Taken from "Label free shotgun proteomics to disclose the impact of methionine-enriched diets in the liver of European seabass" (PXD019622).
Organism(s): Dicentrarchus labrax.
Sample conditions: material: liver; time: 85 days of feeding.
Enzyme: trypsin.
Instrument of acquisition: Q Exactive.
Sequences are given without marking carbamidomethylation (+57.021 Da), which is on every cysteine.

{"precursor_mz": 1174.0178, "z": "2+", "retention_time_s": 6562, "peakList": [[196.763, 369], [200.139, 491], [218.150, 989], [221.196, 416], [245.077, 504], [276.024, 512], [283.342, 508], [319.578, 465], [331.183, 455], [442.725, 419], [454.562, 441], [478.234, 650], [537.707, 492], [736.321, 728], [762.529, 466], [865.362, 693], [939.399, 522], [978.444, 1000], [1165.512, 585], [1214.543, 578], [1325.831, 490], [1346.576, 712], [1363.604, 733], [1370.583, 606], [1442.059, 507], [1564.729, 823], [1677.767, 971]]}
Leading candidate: (pyro)-QAEDDKNSLQEQLEEEMEAK (prob. 0.90)
PTMs: cyclisation to pyroglutamate on the N-terminus
Theoretical neutral mass: 2346.0169 Da
Precursor error: +1.8 ppm
Matched intensity: 50%
Bonds covered: 7 of 19
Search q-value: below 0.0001
Protein match: Myosin heavy chain 11 (myh11a, A0A8C4HLP8)
Position in protein: 1334-1353
Fragment annotation:
- y2-H2O, 200.139
- y2, 218.150
- int(ED), 245.077
- y4, 478.234
- y6, 736.321
- y7, 865.362
- y8, 978.444
- precursor-NH3²⁺, 1165.512
- y11-NH3, 1346.576
- y11, 1363.604
- y14, 1677.767